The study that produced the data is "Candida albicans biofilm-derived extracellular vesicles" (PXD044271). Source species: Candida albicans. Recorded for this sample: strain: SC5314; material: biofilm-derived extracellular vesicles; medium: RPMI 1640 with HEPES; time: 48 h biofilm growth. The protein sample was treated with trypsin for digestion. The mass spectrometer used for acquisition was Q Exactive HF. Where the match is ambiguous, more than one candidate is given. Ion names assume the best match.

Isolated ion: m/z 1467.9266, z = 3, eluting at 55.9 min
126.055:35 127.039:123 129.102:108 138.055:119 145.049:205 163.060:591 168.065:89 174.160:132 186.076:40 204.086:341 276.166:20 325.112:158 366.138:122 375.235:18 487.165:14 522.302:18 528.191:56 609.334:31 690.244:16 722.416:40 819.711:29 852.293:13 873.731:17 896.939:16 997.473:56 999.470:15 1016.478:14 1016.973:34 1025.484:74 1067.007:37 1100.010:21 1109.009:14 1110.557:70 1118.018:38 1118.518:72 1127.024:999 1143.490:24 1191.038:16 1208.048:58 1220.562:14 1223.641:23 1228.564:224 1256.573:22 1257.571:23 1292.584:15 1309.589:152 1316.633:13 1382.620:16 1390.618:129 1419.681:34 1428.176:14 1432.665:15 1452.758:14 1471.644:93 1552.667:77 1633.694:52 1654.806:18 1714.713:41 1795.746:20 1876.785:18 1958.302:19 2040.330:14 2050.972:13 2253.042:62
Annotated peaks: [(276.166, "y(2) +TR"), (375.235, "y(3) +V"), (522.302, "y(4) +F"), (609.334, "y(5) +S"), (722.416, "y(6) +L"), (997.473, "y(8) +C(+57.02)D"), (1110.557, "y(9) +I"), (1223.641, "y(10) +I"), (1452.758, "y(12) +QT"), (1654.806, "y(14) +SD"), (138.055, "oxonium HexNAc fragment"), (168.065, "oxonium HexNAc-2H2O"), (186.076, "oxonium HexNAc-H2O"), (204.086, "oxonium HexNAc"), (366.138, "oxonium HexHexNAc"), (528.191, "oxonium Hex2HexNAc"), (1025.484, "Y0 2+"), (1127.024, "Y1 2+"), (1228.564, "Y2 2+"), (1309.589, "Y3 2+"), (1390.618, "Y4 2+"), (1471.644, "Y5 2+"), (2253.042, "Y1")]
Putative IDs:
  GSN(+2350.79)HSDQTIIC(+57.02)DLSFVTR picked at isotope +1, 0.90
Monoisotopic mass: 4399.7512 Da
Bonds covered: 10 of 17
Protein: pH-regulated antigen PRA1 (PRA1, P87020)
Residues: 133-150
Taxon: Candida albicans